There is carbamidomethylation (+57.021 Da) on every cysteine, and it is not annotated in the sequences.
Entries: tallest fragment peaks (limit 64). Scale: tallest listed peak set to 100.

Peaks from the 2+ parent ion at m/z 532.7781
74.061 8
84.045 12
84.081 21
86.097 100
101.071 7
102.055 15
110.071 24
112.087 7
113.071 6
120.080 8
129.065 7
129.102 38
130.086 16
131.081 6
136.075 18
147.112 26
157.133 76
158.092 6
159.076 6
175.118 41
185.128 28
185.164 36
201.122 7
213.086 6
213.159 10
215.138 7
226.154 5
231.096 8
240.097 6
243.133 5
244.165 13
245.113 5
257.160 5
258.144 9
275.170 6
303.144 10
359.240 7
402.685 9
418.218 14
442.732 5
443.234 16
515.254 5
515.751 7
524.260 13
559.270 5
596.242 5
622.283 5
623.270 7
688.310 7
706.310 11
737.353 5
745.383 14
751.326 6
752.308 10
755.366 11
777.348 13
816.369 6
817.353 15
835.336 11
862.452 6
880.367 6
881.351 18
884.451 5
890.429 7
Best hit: YREQEAIR (90%)
Modified residues: none; Elemental formula: C45H73N15O15; Calculated mass: 1063.5411 Da; Mass error: +0.6 ppm; Explained intensity: 35%; Source protein: Muskelin (Mkln1, O89050); Neutral mass: 1063.542 Da; Order not shown by the fragments: Y1-R2, E3-E5
Fragment annotation: 86.097 is L/I immonium, 175.118 is y1, 136.075 is Y immonium, 102.055 is E immonium, 745.383 is y6, 777.348 is b6, 524.260 is prec-NH3^2, 84.045 is E-H2O immonium, 706.310 is b5, 303.144 is b2-NH3, 359.240 is y3, 101.071 is Q immonium, 688.310 is b5-H2O, 890.429 is b7, 112.087 is R-NH3 immonium, 158.092 is y1-NH3, 884.451 is y7-NH3, 442.732 is y7-NH3^2

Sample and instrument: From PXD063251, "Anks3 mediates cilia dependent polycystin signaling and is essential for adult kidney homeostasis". The sample under study is from Mus musculus. Sample conditions: strain: Pkd1 flox/flox; Pax8rtTA; TetOCre; material: primary kidney cell culture; extract: anti-Anks3 immunoprecipitate, 75 kDa gel band. For digestion, trypsin was used. Acquired on Q Exactive Plus.